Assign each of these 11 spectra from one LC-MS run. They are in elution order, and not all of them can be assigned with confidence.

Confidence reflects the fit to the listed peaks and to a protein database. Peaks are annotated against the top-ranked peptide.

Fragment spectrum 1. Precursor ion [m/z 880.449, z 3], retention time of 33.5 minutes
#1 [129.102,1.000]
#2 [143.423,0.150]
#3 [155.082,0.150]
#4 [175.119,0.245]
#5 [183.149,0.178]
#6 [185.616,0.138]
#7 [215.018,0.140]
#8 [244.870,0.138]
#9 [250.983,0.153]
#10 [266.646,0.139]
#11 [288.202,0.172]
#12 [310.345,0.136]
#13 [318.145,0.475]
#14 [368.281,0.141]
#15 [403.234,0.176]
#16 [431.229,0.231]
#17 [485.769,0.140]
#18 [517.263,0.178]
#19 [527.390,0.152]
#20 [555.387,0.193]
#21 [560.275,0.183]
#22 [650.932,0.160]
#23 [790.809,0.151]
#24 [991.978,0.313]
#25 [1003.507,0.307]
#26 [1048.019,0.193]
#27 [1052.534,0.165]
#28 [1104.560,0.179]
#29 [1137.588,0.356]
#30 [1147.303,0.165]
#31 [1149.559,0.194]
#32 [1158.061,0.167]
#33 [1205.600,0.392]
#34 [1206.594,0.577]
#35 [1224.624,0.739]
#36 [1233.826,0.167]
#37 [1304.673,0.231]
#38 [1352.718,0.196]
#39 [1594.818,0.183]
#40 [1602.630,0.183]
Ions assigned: 175.119 -> y1, 288.202 -> y2, 318.145 -> int PGY, 431.229 -> int PGYL, 560.275 -> int PGYLE, 1048.019 -> y19^2, 1137.588 -> y10, 1149.559 -> y21-NH3^2, 1158.061 -> y21^2, 1206.594 -> y22^2, 1224.624 -> y11, 1352.718 -> y12, 1594.818 -> y15
Call: KVPGYLEEEGANKSSNTETFVAIR
Confidence in the match: probable
Calculated mass: 2638.3239 Da | Protein match: Glucose-6-phosphate 1-dehydrogenase (zwf, Q8XCJ6) | Species: Escherichia coli | Neutral mass: 2638.325 Da

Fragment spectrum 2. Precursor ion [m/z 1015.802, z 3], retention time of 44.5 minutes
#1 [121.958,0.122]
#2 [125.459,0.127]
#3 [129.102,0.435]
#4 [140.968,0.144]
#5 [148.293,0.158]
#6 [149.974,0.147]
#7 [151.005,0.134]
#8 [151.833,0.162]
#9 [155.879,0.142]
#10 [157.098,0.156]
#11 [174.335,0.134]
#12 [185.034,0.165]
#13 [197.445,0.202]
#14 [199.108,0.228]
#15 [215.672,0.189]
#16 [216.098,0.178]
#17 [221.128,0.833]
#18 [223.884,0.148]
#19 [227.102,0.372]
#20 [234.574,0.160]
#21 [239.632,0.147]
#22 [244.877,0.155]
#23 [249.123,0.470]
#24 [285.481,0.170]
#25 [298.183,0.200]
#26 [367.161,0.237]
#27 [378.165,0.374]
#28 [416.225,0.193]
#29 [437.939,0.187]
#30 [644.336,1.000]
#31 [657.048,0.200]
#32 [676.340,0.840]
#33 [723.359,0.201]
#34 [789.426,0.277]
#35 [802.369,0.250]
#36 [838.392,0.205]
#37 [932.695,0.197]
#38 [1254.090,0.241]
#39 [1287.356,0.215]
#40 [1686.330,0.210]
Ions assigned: 221.128 -> a2, 249.123 -> b2, 378.165 -> b3, 416.225 -> y4, 676.340 -> y6, 789.426 -> y7
Call: TFEVTEDESKEKYYC[Carbamidomethyl]LSM[Oxidation]LPYPSGR
Confidence in the match: possible
Neutral mass: 3044.384 Da

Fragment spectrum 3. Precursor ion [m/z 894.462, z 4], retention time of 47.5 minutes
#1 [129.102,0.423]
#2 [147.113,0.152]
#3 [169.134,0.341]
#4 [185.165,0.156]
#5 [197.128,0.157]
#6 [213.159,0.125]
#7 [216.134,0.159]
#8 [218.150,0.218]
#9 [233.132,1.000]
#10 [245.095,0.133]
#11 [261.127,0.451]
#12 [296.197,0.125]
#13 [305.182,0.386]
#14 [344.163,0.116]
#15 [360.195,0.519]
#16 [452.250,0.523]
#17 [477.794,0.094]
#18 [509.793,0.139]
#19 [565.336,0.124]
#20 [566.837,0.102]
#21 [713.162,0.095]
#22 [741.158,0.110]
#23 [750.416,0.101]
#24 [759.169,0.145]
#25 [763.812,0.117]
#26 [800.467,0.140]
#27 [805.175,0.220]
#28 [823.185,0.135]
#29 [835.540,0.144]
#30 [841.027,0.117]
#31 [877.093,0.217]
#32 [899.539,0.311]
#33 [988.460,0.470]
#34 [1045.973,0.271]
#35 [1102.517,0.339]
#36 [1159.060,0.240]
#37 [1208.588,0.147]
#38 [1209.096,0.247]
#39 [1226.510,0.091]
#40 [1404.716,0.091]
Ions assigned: 129.102 -> y1-H2O, 147.113 -> y1, 185.165 -> int LV-CO, 197.128 -> b2-CH4SO, 213.159 -> int LV, 216.134 -> int SK, 218.150 -> y2, 233.132 -> a2, 245.095 -> int PM[Oxidation], 261.127 -> b2, 296.197 -> b3-CH4SO, 305.182 -> y3, 344.163 -> int PM[Oxidation]V, 360.195 -> b3, 452.250 -> y4, 565.336 -> y5, 750.416 -> y7, 800.467 -> b7, 988.460 -> y17^2, 1045.973 -> y18^2, 1102.517 -> y19^2, 1159.060 -> y20^2, 1208.588 -> y21^2, 1209.096 -> y21^2 13C
Call: M[Oxidation]LVSKKPM[Oxidation]VLVILDGYGYREEQQDNAIFSAK
Confidence in the match: probable
Calculated mass: 3573.8211 Da | Protein match: 2,3-bisphosphoglycerate-independent phosphoglycerate mutase (gpmI, P37689) | Species: Escherichia coli | Neutral mass: 3573.819 Da

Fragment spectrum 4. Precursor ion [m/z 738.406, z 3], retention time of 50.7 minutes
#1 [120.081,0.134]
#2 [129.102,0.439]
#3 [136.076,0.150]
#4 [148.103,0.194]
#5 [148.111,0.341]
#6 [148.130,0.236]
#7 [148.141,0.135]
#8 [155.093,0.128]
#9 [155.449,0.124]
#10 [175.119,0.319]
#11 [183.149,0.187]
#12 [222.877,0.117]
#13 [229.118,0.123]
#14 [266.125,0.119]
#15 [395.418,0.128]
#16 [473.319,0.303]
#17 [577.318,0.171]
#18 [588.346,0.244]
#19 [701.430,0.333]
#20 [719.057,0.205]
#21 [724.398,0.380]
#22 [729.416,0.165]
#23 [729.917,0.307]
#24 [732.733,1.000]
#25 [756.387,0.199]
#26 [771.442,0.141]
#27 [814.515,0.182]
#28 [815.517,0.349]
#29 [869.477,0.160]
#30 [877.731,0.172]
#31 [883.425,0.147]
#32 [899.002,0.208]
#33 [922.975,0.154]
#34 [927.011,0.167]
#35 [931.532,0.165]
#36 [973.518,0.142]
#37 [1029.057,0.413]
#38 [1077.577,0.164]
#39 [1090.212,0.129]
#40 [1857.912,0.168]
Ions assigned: 175.119 -> y1, 577.318 -> b9^2, 729.416 -> y12^2, 732.733 -> parent-NH3^3, 756.387 -> b6, 869.477 -> b7, 922.975 -> y15^2, 927.011 -> b16^2, 931.532 -> y8, 1029.057 -> y17^2
Call: RIVEEELQRETLSIVGWR
Confidence in the match: probable
Calculated mass: 2212.1964 Da | Protein match: Glutamate synthase [NADPH] large chain (gltB, P09831) | Species: Escherichia coli | Neutral mass: 2212.196 Da

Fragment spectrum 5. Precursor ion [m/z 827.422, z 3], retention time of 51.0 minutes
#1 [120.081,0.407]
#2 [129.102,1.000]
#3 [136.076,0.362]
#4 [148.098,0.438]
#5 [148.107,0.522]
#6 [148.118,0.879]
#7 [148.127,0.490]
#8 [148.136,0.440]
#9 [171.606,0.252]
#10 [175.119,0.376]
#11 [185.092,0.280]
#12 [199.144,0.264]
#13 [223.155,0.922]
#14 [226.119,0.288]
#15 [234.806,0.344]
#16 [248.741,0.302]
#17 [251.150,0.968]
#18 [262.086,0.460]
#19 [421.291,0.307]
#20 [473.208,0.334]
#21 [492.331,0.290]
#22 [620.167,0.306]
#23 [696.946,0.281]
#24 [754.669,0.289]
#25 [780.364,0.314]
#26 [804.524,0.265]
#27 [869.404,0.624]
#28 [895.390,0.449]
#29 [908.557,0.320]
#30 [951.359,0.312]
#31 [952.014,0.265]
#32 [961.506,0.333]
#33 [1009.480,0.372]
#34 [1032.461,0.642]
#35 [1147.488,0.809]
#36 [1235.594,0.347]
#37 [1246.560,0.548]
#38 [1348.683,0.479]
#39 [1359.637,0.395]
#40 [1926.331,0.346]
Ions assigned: 120.081 -> F immonium, 136.076 -> Y immonium, 175.119 -> y1, 223.155 -> a2, 251.150 -> b2, 869.404 -> y7, 1032.461 -> y8, 1147.488 -> y9, 1246.560 -> y10, 1359.637 -> y11
Call: HLVVAINKMDLVDYSEETFTR
Confidence in the match: probable
Calculated mass: 2479.2417 Da | Protein match: Sulfate adenylyltransferase subunit 1 (cysN, Q8X7X7) | Species: Escherichia coli | Neutral mass: 2479.244 Da

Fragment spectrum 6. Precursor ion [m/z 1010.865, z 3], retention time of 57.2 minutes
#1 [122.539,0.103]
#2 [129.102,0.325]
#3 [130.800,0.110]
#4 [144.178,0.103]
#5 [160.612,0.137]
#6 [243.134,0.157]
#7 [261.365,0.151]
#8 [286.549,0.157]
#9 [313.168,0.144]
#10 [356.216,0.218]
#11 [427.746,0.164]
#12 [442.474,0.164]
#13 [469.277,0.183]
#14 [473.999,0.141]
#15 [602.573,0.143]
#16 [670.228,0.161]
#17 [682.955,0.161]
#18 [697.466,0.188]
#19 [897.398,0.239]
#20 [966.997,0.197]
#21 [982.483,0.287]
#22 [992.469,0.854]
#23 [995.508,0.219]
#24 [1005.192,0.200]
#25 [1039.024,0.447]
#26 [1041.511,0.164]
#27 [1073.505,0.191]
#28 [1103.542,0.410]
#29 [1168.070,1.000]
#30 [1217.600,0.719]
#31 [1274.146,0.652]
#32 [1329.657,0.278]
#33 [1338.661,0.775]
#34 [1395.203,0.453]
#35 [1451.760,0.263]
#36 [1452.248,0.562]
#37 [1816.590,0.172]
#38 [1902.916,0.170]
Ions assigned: 243.134 -> int IE, 356.216 -> int LIE, 966.997 -> y17^2, 995.508 -> y18^2, 1005.192 -> parent-NH3^3, 1039.024 -> y19^2, 1103.542 -> y20^2, 1168.070 -> y21^2, 1217.600 -> y22^2, 1274.146 -> y23^2, 1329.657 -> y24-H2O^2, 1338.661 -> y24^2, 1395.203 -> y25^2, 1451.760 -> y26^2
Call: KLIELVEESGISELEISEGEESVRISR
Confidence in the match: probable
Calculated mass: 3029.5768 Da | Protein match: Biotin carboxyl carrier protein of acetyl-CoA carboxylase (accB, P0ABE0) | Species: Escherichia coli | Neutral mass: 3029.573 Da

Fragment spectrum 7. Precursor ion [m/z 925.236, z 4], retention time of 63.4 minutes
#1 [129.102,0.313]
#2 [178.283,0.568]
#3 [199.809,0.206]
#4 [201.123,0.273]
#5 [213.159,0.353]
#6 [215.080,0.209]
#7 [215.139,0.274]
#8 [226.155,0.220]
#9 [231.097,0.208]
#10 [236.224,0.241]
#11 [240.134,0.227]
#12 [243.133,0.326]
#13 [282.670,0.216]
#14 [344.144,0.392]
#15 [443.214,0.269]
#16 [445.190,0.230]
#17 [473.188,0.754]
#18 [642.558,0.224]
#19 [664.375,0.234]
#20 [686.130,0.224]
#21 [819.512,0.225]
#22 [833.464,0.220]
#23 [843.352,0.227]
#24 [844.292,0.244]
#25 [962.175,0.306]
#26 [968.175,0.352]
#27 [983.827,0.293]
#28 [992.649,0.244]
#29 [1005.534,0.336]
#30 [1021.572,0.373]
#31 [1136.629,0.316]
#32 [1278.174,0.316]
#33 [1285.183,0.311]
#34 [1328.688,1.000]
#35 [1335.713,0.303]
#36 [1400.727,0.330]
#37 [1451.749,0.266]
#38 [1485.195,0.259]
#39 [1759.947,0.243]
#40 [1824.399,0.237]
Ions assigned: 215.139 -> a2, 243.133 -> b2, 344.144 -> int DDI, 443.214 -> int DDIV, 445.190 -> a4, 473.188 -> b4, 833.464 -> y15-H2O^2, 1021.572 -> y19^2, 1285.183 -> y24^2, 1328.688 -> y12, 1335.713 -> y25^2
Call: IEDDIVITETGNENLTASVVKKPEEIEALMVAAR
Confidence in the match: possible
Neutral mass: 3696.915 Da

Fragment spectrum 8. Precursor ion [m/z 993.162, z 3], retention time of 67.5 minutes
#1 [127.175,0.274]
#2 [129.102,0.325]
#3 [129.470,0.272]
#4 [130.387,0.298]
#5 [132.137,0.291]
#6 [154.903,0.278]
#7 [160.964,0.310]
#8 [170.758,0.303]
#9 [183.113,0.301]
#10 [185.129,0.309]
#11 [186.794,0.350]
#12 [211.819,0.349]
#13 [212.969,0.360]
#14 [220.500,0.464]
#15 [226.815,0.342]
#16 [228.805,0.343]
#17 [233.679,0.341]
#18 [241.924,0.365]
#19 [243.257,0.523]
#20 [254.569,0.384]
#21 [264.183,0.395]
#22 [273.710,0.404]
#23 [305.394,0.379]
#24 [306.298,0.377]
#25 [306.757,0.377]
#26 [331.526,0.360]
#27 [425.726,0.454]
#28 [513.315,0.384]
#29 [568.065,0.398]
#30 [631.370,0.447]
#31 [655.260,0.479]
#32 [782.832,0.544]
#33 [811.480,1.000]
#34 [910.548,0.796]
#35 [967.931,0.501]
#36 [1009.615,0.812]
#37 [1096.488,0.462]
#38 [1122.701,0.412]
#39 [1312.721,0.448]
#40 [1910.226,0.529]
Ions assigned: 513.315 -> y5, 782.832 -> b14^2, 811.480 -> y8, 910.548 -> y9, 1009.615 -> y10, 1122.701 -> y11
Call: MSM[Oxidation]AQTAHSQFEQAYQLVVAINGPLAR
Confidence in the match: possible
Also possible: M[Oxidation]SMAQTAHSQFEQAYQLVVAINGPLAR - unlikely
Neutral mass: 2976.464 Da

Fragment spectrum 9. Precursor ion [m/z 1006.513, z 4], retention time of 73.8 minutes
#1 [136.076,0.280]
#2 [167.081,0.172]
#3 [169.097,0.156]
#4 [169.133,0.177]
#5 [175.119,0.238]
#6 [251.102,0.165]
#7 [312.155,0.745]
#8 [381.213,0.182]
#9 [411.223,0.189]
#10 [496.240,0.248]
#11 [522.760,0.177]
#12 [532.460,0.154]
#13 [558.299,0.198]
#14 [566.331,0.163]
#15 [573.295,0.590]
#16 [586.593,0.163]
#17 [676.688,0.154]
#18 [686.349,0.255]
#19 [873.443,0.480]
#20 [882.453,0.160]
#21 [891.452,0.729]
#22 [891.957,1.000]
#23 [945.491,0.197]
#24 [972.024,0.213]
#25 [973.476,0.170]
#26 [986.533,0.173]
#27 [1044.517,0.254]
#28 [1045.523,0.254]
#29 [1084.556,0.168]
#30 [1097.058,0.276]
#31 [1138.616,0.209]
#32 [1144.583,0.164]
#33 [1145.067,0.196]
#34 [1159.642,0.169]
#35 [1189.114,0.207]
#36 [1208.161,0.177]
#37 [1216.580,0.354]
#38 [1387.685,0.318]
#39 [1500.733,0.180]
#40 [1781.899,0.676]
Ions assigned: 136.076 -> Y immonium, 169.097 -> int PA, 175.119 -> y1, 312.155 -> int PVD, 381.213 -> int PSPV, 411.223 -> int PVDV, 496.240 -> int PSPVD, 522.760 -> b10^2, 566.331 -> int PAINGI, 573.295 -> y5, 686.349 -> b13^2, 873.443 -> y8, 882.453 -> y17-H2O^2, 891.452 -> y17^2, 891.957 -> y17^2 13C, 973.476 -> b9, 1044.517 -> b10, 1045.523 -> b10 13C, 1216.580 -> y11, 1500.733 -> y14, 1781.899 -> y17
Call: NKGVQAM[Oxidation]LDAVIDYLPSPVDVPAINGILDDGKDTPAER
Confidence in the match: possible
Neutral mass: 4022.023 Da

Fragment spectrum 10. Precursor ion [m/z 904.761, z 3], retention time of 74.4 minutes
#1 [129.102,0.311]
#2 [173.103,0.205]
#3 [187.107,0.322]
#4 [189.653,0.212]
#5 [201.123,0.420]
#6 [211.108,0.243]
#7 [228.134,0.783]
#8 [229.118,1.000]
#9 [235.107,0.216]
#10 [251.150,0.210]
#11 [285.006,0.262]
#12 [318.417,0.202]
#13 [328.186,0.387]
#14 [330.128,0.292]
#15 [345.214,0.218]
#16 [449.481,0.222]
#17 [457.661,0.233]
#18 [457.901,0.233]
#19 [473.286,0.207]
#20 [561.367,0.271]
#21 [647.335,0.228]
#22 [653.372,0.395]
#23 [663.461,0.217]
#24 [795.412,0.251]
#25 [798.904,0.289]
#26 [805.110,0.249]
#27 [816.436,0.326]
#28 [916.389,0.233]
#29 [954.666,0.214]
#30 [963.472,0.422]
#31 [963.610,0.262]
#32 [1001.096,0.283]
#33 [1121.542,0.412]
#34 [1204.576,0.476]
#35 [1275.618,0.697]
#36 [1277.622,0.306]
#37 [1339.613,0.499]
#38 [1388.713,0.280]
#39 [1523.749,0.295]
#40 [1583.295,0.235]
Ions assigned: 129.102 -> y1-H2O, 201.123 -> a2, 211.108 -> b2-H2O, 229.118 -> b2, 328.186 -> b3, 330.128 -> int EEA, 653.372 -> y6, 816.436 -> y7, 963.472 -> y8, 1121.542 -> y10, 1204.576 -> y11-CH4SO, 1275.618 -> y12-CH4SO, 1339.613 -> y12
Call: LDVQFDNVEEAIAM[Oxidation]SAM[Oxidation]YAANHLK
Confidence in the match: probable
Calculated mass: 2711.2571 Da | Protein match: Pyruvate kinase II (pykA, P21599) | Species: Escherichia coli | Neutral mass: 2711.261 Da

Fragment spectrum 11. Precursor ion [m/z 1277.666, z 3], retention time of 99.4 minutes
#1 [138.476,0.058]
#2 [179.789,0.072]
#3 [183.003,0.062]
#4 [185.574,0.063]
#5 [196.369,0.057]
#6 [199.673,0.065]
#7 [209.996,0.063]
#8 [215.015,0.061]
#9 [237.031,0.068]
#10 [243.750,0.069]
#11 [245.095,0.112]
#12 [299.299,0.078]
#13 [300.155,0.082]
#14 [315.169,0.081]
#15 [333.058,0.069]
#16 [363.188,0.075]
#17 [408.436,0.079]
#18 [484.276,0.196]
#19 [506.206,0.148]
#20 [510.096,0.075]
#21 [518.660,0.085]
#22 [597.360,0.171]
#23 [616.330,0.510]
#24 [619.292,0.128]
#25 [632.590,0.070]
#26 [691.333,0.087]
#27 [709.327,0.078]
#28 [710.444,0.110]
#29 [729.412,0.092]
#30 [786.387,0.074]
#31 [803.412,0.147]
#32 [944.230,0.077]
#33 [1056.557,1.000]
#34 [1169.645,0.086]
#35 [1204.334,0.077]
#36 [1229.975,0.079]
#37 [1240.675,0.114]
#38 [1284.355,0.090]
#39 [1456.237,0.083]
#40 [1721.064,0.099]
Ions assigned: 245.095 -> int PM[Oxidation], 300.155 -> y6-NH3^2, 363.188 -> y3, 484.276 -> b5, 506.206 -> int PM[Oxidation]FN, 597.360 -> b6, 616.330 -> y6, 619.292 -> int PM[Oxidation]FNL, 710.444 -> b7, 729.412 -> y7, 1056.557 -> y10, 1169.645 -> y11, 1240.675 -> y12
Call: AIIDAILNGSLDNAETFTLPM[Oxidation]FNLAIPTELPGVDTK
Confidence in the match: probable
Calculated mass: 3829.9700 Da | Protein match: Phosphoenolpyruvate carboxykinase (ATP) (pckA, Q8X733) | Species: Escherichia coli | Neutral mass: 3829.976 Da

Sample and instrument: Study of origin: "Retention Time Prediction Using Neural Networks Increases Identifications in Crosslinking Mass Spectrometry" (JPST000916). Species of origin: Escherichia coli. Recorded for this sample: material: Fanconi anaemia monoubiquitin ligase complex; extract: SCX fractionation; fraction: SCX 25 to 28. Protease: trypsin. The experiment used Q Exactive as its mass spectrometer.